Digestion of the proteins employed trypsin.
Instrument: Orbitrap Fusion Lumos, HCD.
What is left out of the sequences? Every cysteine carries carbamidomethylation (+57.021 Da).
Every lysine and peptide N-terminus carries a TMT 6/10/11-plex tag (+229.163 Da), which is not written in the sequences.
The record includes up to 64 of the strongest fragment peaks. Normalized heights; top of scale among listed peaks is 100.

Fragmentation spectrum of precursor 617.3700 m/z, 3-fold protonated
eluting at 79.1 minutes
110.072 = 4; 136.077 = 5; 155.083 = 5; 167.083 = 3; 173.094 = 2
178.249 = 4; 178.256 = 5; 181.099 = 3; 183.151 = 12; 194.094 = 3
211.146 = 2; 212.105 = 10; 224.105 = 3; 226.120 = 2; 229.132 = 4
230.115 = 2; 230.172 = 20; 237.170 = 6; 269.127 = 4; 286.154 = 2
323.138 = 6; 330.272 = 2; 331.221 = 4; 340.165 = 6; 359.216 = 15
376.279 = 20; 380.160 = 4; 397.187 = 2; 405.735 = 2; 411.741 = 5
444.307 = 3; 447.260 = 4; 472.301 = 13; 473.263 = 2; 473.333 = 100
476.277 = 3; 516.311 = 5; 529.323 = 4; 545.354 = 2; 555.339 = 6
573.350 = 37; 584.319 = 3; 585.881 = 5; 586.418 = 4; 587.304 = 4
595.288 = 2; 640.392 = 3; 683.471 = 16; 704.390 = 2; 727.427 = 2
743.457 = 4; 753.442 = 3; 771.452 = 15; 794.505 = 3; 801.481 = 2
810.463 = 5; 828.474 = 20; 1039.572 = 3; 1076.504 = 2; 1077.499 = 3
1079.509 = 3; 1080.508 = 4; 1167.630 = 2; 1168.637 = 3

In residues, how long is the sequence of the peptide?
The peptide is 13 residues long.

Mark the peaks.
473.333 -> y(2)+, 573.350 -> b(3)+, 230.172 -> tag ion, 828.474 -> b(6)+, 376.279 -> y(1)+, 683.471 -> y(4)+, 359.216 -> b(1)+, 771.452 -> b(5)+, 472.301 -> b(2)+, 183.151 -> int(PI-CO), 212.105 -> int(PN), 237.170 -> y(2)++, 555.339 -> b(3)-H2O+, 340.165 -> int(PNQ), 810.463 -> b(6)-H2O+, 155.083 -> int(GP), 269.127 -> int(GPN), 586.418 -> y(3)+, 331.221 -> a(1)+, 743.457 -> a(5)+, 1039.572 -> b(8)+, 444.307 -> a(2)+, 1168.637 -> b(9)+ isotope, 794.505 -> y(5)-NH3+, 753.442 -> b(5)-H2O+, 545.354 -> a(3)+, 1167.630 -> b(9)+, 226.120 -> int(QP), 397.187 -> int(GPNQ), 595.288 -> int(PTGPNQ), 211.146 -> int(PI)

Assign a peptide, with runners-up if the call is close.
#1 EITPTGPNQPIPK	very strong, 99%